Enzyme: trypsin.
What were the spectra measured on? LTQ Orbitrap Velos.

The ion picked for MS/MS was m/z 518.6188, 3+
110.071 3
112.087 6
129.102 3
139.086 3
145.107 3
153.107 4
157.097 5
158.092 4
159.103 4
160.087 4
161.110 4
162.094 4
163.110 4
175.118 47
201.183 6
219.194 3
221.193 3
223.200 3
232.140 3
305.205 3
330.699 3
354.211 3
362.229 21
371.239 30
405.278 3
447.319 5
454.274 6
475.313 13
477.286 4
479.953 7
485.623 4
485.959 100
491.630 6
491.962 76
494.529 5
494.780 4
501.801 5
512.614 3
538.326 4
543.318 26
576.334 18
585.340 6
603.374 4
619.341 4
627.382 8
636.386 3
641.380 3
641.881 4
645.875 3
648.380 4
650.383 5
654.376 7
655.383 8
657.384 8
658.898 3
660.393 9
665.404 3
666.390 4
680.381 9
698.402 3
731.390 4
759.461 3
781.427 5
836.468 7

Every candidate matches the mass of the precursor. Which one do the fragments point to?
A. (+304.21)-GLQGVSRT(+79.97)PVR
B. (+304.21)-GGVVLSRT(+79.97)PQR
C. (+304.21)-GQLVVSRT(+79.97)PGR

Which one? A, (+304.21)-GLQGVSRT(+79.97)PVR. Count of matched b and y ions: 8 for A, 2 for B and 4 for C.

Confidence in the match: confident, 98%
Identified fragments:
- p-H3PO4+++, 485.959
- y1+, 175.118
- y3+, 371.239
- b8-H3PO4++, 543.318
- b1+, 362.229
- b2+, 475.313
- b4+, 660.393
- immonium R-NH3, 112.087
- y4-H3PO4+, 454.274
- b7++, 501.801
- a2+, 447.319
- internal GV, 157.097
- y1-NH3+, 158.092
- b10-H3PO4++ 13C, 641.881
- b3+, 603.374
- internal GV-CO, 129.102
- p-H2O+++, 512.614
- b10-H3PO4++, 641.380
- y3-NH3+, 354.211
- b5+, 759.461